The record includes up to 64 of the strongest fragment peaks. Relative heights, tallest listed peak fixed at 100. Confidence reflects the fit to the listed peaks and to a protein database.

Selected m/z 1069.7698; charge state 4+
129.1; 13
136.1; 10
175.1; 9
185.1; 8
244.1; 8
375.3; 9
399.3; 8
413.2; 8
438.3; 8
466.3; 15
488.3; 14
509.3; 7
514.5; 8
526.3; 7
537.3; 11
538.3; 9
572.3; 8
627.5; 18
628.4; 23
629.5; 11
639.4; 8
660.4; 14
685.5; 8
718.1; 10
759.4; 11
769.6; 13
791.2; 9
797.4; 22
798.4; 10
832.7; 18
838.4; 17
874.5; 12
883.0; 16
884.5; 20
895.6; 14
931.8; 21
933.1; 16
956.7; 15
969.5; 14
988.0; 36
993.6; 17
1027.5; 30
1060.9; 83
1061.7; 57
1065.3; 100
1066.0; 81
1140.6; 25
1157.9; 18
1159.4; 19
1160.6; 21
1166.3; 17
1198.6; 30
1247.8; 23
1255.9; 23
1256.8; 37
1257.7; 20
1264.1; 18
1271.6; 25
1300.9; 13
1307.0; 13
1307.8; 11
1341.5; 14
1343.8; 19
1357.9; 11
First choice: EGAAHAFAQYNLDQFTPVKIEGYEDQVLITEHGDLGNGK as its M+1 isotope
Posterior probability: 0.35
Runners-up: EGAAHAFAQYNLDQ[Deamidated]FTPVKIEGYEDQVLITEHGDLGNGK, 0.20; EGAAHAFAQ[Deamidated]YNLDQFTPVKIEGYEDQVLITEHGDLGNGK, 0.15; EGAAHAFAQYN[Deamidated]LDQFTPVKIEGYEDQVLITEHGDLGNGK, 0.05
Precursor neutral mass: 4275.050 Da (M+1 peak)
Ion assignments under the best match: y1-H2O at 129.1; imm. Y at 136.1; y4 at 375.3; y8^2+ at 399.3; a5 at 438.3; b5 at 466.3; y5 at 488.3; a6 at 509.3; y10^2+ at 514.5; b6 at 537.3; y12^2+ at 627.5; y7 at 660.4; y8 at 797.4; y8 M+1 at 798.4; b15^2+ at 832.7; b16^2+ at 883.0; y10 at 1027.5; precursor-H2O^4+ at 1065.3; y11 at 1140.6; b11 at 1160.6; b21^2+ at 1166.3; y24^2+ at 1307.0

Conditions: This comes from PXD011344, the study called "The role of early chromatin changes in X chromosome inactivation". Sample source (organism): Mus musculus. Experimental condition: strain: TX1072 female embryonic stem cell line or derived clone; material: embryonic stem cell nuclear extract; extract: anti-FLAG immunoprecipitation, on-bead digest. Cleavage enzyme: trypsin. Spectra were recorded on Orbitrap Fusion using HCD fragmentation. Fragments were measured at unit resolution, so match them within 0.5 m/z.